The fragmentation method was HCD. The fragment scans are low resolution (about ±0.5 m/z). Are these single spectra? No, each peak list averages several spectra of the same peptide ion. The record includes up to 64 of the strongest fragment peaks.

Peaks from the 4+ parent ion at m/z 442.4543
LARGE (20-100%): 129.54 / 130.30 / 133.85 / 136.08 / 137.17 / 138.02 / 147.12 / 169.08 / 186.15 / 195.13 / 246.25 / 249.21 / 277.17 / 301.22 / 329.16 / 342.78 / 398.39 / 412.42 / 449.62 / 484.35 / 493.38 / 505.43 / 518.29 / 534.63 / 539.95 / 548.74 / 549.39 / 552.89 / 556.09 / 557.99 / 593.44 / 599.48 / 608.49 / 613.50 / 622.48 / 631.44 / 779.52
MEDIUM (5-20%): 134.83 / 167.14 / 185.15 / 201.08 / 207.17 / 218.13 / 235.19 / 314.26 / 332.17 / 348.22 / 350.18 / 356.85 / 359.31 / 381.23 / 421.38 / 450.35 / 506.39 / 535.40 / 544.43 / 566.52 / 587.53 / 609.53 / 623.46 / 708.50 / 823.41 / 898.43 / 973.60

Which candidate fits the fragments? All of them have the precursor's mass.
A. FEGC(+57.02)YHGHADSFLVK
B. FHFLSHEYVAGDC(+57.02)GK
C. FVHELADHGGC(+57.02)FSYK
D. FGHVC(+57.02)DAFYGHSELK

Option A.

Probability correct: 0.99
Assigned peaks:
y1 147.12
y2 246.25
y3 359.31
y5 593.44
y6 708.50
y7 779.52
y9 973.60
y10++ 556.09
b2 277.17
b11++ 631.44
b11+++ 421.38
b11-H2O++ 622.48
a2 249.21
imm Y 136.08